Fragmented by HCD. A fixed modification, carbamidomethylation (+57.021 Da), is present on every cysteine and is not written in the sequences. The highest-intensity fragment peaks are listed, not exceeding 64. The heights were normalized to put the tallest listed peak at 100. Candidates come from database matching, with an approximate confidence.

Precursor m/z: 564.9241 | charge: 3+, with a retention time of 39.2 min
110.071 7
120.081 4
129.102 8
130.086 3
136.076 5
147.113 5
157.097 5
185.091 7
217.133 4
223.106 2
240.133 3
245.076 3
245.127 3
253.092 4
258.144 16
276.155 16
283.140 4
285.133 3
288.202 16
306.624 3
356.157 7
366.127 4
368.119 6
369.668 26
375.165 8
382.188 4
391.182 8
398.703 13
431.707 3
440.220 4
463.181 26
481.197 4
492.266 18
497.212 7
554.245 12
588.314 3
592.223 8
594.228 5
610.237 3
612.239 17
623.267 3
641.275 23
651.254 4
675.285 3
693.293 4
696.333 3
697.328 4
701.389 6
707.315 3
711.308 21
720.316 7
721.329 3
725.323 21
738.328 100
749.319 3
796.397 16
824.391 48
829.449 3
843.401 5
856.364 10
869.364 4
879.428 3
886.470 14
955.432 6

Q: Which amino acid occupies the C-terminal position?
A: It is lysine (K).

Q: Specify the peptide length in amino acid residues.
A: 14 residues.

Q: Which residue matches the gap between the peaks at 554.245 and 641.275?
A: Subtraction gives 87.030, which matches the residue mass of serine (S) (87.032).

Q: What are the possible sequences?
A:
1. VPFHDDLMPSYDEK (near certain, 99%)

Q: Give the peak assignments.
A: {"110.071": "imm. H", "120.081": "imm. F", "129.102": "y1-H2O", "130.086": "y1-NH3", "136.076": "imm. Y", "147.113": "y1", "157.097": "int PS-CO", "185.091": "int PS", "217.133": "int PF-CO", "245.076": "int DE", "245.127": "int PF", "253.092": "int HD", "258.144": "y2-H2O", "276.155": "y2", "285.133": "int FH", "356.157": "b6²⁺", "366.127": "int SYD", "368.119": "int HDD", "369.668": "y6²⁺", "382.188": "int PFH", "391.182": "y3", "463.181": "int PSYD", "497.212": "int PFHD", "554.245": "y4", "592.223": "int PSYDE", "612.239": "int PFHDD", "623.267": "y5-H2O", "641.275": "y5", "675.285": "y11²⁺", "693.293": "b6-H2O", "711.308": "b6", "720.316": "y6-H2O", "725.323": "int PFHDDL", "738.328": "y6", "796.397": "a7", "824.391": "b7", "869.364": "y7", "955.432": "b8"}

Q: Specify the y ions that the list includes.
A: y1, y2, y3, y4, y5, y6, y7 and y11.

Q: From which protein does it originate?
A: Protein O-mannose kinase (POMK, Q9H5K3), residues 266 to 279.